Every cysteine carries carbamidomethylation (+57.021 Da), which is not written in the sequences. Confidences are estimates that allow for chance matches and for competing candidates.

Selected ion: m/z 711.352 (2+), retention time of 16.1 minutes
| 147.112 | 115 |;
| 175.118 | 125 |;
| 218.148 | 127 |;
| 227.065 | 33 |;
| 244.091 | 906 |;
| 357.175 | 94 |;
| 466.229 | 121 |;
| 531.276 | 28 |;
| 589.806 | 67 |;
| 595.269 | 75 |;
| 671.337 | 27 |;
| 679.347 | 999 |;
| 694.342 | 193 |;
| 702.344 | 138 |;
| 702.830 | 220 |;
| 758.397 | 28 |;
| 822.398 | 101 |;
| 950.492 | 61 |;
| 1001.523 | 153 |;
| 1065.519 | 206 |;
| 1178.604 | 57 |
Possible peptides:
1. DQIDKQVETM(ox)AK [0.99]
Modifications: oxidation on M10
Elemental formula: C58H100N16O23S
Theoretical neutral mass: 1420.6868 Da
Intensity explained: 96%
Observed mass: 1420.689 Da
Residues whose order the peaks leave open: D1-Q2, T9-M10
Peak identities: y1 = 147.112, y2 = 218.148, b2-NH3 = 227.065, b2 = 244.091, b3 = 357.175, y4 = 466.229, y5-CH4SO = 531.276, y10^2 = 589.806, y5 = 595.269, precursor-CH4SO^2 = 679.347, y6 = 694.342, precursor-H2O^2 = 702.344, precursor-NH3^2 = 702.830, y7-CH4SO = 758.397, y7 = 822.398, y8 = 950.492, y9-CH4SO = 1001.523, y9 = 1065.519, y10 = 1178.604

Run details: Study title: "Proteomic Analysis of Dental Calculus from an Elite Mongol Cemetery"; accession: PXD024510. Sample details: organism: Homo sapiens; material: dental calculus (archaeological); extract: SP3 protein extraction, trypsin digest. Digestion of the proteins employed trypsin. Instrument used: Q Exactive.